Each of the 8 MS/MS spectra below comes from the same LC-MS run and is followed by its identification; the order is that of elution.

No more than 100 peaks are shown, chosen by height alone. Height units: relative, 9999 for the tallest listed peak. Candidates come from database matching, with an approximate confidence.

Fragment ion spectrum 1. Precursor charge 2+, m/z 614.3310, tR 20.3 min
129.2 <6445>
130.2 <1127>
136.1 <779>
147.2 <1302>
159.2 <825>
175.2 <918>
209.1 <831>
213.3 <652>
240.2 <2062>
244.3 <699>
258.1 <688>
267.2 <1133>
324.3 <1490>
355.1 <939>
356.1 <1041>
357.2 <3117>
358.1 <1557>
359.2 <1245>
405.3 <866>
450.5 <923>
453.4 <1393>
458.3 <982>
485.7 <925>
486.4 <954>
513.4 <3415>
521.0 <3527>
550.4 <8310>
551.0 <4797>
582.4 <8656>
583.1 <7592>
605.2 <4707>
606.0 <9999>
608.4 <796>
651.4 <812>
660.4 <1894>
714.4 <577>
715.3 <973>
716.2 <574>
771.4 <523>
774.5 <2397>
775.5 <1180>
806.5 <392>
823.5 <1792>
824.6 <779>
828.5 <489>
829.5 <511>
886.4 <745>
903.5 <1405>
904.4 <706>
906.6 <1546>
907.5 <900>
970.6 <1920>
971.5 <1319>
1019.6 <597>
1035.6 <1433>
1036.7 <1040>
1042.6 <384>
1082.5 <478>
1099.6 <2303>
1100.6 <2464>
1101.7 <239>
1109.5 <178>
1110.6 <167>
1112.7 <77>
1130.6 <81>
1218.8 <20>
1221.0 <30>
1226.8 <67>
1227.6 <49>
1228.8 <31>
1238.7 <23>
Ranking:
* KEM(+15.99)YFPIRK | very strong, 99%
Calculated mass: 1226.6482 Da
Explained intensity: 35%
Peak assignments: 129.2: y1-H2O+, 136.1: Imm-Y, 147.2: y1+, 240.2: b2-H2O+, 258.1: b2+, 405.3: b3+, 513.4: y4+, 550.4: y8++, 605.2: p-H2O++, 660.4: y5+, 715.3: b5+, 716.2: b5+ M+1, 806.5: y6-NH3+, 823.5: y6+, 824.6: y6+ M+1, 970.6: y7+, 971.5: y7+ M+1, 1082.5: y8-NH3+, 1099.6: y8+

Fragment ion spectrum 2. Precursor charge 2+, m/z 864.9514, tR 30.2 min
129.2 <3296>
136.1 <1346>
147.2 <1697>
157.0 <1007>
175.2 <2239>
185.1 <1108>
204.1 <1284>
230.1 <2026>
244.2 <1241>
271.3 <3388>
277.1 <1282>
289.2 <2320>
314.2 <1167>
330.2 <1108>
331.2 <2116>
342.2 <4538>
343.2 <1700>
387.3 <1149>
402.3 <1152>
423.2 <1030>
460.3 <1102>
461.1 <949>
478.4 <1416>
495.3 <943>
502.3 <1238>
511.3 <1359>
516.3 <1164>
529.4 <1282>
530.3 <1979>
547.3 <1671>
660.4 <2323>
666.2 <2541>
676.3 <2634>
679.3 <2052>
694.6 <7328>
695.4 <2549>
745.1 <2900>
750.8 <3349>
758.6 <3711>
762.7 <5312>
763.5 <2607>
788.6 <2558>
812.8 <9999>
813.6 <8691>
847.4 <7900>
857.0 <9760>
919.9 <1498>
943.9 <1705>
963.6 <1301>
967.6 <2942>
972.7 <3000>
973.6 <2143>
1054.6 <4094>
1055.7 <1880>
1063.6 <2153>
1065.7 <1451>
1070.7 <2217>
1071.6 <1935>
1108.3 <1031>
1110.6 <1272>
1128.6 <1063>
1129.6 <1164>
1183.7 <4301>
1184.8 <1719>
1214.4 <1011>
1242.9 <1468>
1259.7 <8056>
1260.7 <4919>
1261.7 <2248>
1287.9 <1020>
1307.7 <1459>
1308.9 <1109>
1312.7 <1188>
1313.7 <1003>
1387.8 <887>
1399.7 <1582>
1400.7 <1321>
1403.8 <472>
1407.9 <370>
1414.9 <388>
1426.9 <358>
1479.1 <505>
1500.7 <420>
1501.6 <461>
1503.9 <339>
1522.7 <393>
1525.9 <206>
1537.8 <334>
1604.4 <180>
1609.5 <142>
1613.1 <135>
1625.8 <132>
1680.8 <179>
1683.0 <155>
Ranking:
* AAQAKPVQGVLGMDSEK | strong, 90%
Calculated mass: 1727.8876 Da
Explained intensity: 22%
Peak assignments: 129.2: y1-H2O+, 147.2: y1+, 271.3: b3+, 314.2: a4+, 342.2: b4+, 460.3: y4-H2O+, 478.4: y4+, 666.2: y6+, 694.6: y13++, 1063.6: y10+ or b11+, 1259.7: y12+, 1260.7: y12+ M+1, 1387.8: y13+

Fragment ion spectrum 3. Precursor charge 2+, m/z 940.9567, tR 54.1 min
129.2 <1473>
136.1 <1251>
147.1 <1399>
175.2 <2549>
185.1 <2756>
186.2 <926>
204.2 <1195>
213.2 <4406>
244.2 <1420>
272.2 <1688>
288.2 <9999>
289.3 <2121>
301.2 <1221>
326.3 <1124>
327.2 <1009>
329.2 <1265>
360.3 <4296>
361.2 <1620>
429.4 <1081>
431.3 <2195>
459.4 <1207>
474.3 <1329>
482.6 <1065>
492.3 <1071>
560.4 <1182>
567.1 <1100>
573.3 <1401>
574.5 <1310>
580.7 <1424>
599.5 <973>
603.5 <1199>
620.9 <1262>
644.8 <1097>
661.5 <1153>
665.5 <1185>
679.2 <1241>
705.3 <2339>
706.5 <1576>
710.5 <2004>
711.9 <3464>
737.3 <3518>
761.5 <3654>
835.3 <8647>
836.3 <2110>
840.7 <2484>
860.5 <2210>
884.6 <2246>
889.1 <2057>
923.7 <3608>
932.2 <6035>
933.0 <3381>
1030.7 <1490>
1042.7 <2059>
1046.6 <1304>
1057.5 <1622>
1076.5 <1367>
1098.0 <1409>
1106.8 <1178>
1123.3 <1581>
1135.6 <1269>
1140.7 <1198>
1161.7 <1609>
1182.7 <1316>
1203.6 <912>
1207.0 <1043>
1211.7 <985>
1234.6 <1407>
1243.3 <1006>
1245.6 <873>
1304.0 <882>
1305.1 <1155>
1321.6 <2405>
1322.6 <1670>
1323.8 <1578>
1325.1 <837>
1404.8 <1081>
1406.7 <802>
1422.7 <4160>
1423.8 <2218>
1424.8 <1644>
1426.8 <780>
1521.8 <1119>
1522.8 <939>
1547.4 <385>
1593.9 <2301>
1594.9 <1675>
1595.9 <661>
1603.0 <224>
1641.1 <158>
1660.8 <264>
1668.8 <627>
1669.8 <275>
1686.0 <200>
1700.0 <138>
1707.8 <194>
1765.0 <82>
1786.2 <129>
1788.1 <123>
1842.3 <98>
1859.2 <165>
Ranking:
* IVFVTC(+57.02)DDDDKVADIR | very strong, 99%
Calculated mass: 1879.8986 Da
Explained intensity: 46%
Peak assignments: 175.2: y1+, 185.1: a2+, 213.2: b2+, 288.2: y2+, 360.3: b3+, 431.3: a4+, 459.4: b4+, 474.3: y4+, 560.4: b5+, 573.3: y5+, 661.5: y11++, 711.9: y12++, 761.5: y13++, 835.3: y14++, 884.6: y15++, 932.2: p-H2O++, 1046.6: y9+, 1161.7: y10+, 1321.6: y11+, 1322.6: y11+ M+1, 1422.7: y12+, 1423.8: y12+ M+1, 1521.8: y13+, 1522.8: y13+ M+1, 1593.9: b14+, 1594.9: b14+ M+1, 1668.8: y14+, 1669.8: y14+ M+1

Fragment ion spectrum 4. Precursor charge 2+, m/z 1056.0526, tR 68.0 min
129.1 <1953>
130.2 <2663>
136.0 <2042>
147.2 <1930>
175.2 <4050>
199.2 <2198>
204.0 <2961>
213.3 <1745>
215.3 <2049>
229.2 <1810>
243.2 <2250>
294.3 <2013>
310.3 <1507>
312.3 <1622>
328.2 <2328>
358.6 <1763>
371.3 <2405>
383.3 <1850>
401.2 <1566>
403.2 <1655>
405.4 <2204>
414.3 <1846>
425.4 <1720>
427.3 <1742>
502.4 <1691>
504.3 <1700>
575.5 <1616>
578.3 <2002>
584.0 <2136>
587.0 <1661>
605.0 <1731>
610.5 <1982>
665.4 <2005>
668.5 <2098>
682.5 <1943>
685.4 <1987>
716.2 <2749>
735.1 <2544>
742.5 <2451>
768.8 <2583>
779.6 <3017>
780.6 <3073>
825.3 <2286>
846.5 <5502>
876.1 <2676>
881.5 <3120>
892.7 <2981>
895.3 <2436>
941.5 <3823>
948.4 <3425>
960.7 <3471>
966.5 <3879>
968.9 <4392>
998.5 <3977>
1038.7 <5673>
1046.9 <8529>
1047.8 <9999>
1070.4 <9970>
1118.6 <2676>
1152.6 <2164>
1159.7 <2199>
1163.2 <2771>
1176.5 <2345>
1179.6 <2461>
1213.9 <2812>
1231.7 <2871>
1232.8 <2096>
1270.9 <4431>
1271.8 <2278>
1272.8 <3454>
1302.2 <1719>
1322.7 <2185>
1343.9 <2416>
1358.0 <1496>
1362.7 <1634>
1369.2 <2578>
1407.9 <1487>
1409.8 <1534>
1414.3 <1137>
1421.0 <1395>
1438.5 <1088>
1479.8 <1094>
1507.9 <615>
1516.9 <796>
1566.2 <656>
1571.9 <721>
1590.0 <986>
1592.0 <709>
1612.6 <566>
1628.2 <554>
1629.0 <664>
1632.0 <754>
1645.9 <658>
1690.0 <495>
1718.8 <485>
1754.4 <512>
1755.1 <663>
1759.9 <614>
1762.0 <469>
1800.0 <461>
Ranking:
* EIQIMQHLSGQPNIVEFK | very strong, 98%
Calculated mass: 2110.0881 Da
Explained intensity: 18%
Peak assignments: 129.1: y1-H2O+, 147.2: y1+, 215.3: a2+, 243.2: b2+, 294.3: y2+, 371.3: b3+, 504.3: y4-H2O+, 846.5: y7+, 1046.9: p-H2O++, 1118.6: y10+, 1231.7: y11+, 1232.8: y11+ M+1, 1362.7: b12+, 1479.8: y13-NH3+, 1571.9: b14-H2O+, 1590.0: b14+, 1800.0: b16-H2O+

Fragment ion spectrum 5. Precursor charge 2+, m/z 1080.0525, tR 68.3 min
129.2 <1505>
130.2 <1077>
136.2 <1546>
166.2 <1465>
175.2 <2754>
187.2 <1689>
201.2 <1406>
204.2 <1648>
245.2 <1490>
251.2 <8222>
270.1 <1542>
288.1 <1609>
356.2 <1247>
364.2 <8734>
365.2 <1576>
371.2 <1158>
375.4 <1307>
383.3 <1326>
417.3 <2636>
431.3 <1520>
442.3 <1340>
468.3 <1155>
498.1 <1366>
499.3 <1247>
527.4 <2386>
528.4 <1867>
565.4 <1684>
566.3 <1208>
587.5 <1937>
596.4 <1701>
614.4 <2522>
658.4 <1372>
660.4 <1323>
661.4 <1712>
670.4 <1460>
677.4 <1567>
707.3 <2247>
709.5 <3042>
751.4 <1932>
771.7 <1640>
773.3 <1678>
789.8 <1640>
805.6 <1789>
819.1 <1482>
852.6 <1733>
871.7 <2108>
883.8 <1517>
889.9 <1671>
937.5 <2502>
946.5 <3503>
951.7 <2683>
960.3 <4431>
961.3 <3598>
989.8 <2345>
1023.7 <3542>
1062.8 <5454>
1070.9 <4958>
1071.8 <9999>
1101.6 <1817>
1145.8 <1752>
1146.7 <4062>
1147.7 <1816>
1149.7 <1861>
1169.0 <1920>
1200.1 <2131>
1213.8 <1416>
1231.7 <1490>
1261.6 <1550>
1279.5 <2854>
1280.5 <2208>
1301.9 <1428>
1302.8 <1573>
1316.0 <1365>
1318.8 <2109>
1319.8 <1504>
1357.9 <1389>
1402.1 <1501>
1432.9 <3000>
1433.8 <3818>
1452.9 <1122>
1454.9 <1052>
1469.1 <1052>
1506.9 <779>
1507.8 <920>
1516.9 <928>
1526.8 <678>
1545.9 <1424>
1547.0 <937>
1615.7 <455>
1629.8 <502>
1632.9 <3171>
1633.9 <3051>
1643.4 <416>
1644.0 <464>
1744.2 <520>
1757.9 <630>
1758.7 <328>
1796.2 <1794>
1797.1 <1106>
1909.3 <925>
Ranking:
* LHLYSINGDSLTEEAVLER | very strong, 99%
Calculated mass: 2158.0906 Da
Explained intensity: 36%
Peak assignments: 136.2: Imm-Y, 175.2: y1+, 251.2: b2+, 364.2: b3+, 365.2: b3+ M+1, 417.3: y3+, 527.4: b4+, 587.5: y5+, 596.4: b5-H2O+, 614.4: b5+, 709.5: b6-H2O+, 946.5: y8+, 1023.7: y18++, 1070.9: p-H2O++, 1146.7: y10+, 1147.7: y10+ M+1, 1213.8: b11+, 1261.6: y11+, 1318.8: y12+, 1319.8: y12+ M+1, 1432.9: y13+, 1545.9: y14+, 1547.0: y14+ M+1, 1632.9: y15+, 1633.9: y15+ M+1, 1644.0: b15+

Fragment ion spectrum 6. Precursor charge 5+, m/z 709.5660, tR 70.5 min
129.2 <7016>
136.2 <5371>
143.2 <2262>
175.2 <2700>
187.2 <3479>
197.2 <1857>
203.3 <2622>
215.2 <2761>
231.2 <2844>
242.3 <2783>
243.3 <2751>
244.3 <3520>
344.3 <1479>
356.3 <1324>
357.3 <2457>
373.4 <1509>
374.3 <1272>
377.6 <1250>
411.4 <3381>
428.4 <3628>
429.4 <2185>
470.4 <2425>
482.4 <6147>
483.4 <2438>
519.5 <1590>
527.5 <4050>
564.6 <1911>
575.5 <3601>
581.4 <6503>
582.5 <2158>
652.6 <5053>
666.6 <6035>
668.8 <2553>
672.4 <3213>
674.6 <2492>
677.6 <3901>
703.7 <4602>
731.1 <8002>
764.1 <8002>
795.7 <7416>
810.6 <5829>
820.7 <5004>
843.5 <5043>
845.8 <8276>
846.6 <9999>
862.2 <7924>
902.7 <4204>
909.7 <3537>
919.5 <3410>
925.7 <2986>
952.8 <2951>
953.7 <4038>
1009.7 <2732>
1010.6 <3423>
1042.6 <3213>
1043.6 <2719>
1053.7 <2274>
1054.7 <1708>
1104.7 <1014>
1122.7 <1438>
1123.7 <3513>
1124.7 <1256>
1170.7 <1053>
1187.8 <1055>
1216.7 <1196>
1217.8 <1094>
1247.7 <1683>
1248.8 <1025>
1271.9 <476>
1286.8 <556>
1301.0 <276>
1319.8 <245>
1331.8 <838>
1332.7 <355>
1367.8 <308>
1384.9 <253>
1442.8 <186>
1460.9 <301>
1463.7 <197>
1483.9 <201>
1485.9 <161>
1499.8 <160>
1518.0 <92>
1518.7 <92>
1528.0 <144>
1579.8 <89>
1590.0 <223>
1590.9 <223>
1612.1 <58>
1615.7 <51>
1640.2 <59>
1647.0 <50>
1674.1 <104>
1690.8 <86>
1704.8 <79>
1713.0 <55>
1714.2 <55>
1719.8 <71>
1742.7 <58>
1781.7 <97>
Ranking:
* LKDTVDVSALKPC(+57.02)VLTLTEEDYNEGTAVAHVR | very strong, 99%
Calculated mass: 3542.7927 Da
Explained intensity: 50%
Peak assignments: 136.2: Imm-Y, 175.2: y1+, 242.3: b2+, 357.3: b3+, 377.6: y7++ or b7-H2O++, 411.4: y3+, 470.4: y9++, 482.4: y4+, 483.4: y4+ M+1, 527.5: y10++, 581.4: y5+, 582.5: y5+ M+1, 652.6: y6+, 666.6: y12++, 672.4: b6+, 731.1: y13++, 764.1: b14++, 795.7: y14++, 810.6: y8+, 820.7: b15++, 862.2: b16-H2O++, 902.7: y16++, 1009.7: y18++, 1042.6: b10+ or b19++, 1053.7: y10+, 1054.7: y10+ M+1, 1170.7: b11+, 1187.8: y21++, 1216.7: y11+, 1217.8: y11+ M+1, 1331.8: y12+, 1332.7: y12+ M+1, 1367.8: b24++, 1460.9: y13+, 1590.0: y14+, 1590.9: y14+ M+1, 1690.8: y15+

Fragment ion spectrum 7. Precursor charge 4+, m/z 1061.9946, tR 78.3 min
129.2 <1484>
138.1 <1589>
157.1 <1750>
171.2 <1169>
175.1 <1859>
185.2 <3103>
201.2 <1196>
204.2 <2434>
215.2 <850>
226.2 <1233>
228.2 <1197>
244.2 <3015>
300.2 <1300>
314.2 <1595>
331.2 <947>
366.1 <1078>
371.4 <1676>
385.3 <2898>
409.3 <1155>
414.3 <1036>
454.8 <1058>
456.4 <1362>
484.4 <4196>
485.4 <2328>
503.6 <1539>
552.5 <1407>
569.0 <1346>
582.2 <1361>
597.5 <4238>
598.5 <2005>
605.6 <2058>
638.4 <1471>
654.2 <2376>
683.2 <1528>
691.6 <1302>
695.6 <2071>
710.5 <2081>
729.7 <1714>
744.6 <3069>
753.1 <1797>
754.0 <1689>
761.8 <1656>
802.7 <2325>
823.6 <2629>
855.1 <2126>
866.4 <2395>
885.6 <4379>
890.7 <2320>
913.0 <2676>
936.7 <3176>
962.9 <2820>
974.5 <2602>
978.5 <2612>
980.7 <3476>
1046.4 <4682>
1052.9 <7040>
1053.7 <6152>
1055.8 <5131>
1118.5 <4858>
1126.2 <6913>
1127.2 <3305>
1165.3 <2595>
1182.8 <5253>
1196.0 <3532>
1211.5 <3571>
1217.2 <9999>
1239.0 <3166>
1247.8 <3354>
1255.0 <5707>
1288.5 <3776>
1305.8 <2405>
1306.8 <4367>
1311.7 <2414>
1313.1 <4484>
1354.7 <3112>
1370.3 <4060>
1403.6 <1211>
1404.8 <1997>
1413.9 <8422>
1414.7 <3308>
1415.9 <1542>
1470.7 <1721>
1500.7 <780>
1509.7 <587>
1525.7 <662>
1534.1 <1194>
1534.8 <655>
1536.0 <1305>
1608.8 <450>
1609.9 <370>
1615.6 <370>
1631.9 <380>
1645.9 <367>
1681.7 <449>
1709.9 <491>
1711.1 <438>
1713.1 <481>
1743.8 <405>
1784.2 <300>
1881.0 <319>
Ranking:
* ALEAVLPKPSTAQLSDMEIDEC(+57.02)EETTLHDVNIEDEM(+15.99)R | very strong, 99%
Calculated mass: 4243.9447 Da
Explained intensity: 40%
Peak assignments: 157.1: a2+ or y1-H2O+, 175.1: y1+, 185.2: b2+, 226.2: y3++, 314.2: b3+, 385.3: b4+, 456.4: a5+, 484.4: b5+, 569.0: y9++, 597.5: b6+, 598.5: b6+ M+1, 654.2: b13++, 710.5: b14++, 744.6: y12++, 980.7: y24+++, 1055.8: b20++, 1126.2: y18++, 1182.8: y19++, 1217.2: y31+++, 1255.0: y32+++, 1306.8: b13+, 1311.7: y34+++, 1354.7: y35+++, 1370.3: y22++, 1404.8: y23-H2O++, 1413.9: y23++, 1534.1: y25++

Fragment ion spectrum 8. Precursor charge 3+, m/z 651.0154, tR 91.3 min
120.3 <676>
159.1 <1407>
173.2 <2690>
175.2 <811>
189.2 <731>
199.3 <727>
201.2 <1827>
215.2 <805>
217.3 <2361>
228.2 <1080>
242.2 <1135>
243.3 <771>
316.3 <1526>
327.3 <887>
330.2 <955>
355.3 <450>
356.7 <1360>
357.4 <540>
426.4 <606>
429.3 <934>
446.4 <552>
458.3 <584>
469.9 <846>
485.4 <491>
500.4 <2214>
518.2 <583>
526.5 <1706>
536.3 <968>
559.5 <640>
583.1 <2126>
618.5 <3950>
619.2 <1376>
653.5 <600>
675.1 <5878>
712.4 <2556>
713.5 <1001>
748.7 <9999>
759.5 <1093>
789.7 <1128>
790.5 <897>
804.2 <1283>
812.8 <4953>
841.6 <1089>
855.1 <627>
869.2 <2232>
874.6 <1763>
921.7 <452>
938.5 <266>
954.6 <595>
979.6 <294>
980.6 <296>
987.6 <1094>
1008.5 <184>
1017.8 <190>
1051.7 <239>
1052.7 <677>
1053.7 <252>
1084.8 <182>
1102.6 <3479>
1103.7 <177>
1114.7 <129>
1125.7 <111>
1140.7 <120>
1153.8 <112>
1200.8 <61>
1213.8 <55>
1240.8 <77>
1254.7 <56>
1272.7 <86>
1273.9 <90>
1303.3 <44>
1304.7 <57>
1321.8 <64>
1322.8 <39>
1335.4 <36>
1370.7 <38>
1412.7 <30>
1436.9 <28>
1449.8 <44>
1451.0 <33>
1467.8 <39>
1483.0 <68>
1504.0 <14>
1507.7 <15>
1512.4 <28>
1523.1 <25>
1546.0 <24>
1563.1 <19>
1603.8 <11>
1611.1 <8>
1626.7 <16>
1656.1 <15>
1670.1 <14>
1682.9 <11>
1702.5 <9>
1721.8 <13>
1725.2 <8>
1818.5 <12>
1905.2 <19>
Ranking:
* LNVVLGGGTWLEPDPIDR | very strong, 99%
Calculated mass: 1950.0211 Da
Explained intensity: 25%
Peak assignments: 159.1: Imm-W, 175.2: y1+, 228.2: b2+, 327.3: b3+, 356.7: y6++, 426.4: b4+, 500.4: y4+, 653.5: b7+, 712.4: y6+, 713.5: y6+ M+1, 804.2: y15-H2O++, 812.8: y15++, 841.6: y7+, 954.6: y8+, 979.6: b10-H2O+, 980.6: b10-NH3+

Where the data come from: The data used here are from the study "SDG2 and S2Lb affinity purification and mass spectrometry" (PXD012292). The specimen is from Arabidopsis thaliana. Recorded for this sample: material: seedlings; time: 10 days old. Protease for the digest: trypsin. Instrument = Orbitrap Fusion. Low-resolution MS/MS; allow 0.5 m/z on fragment masses.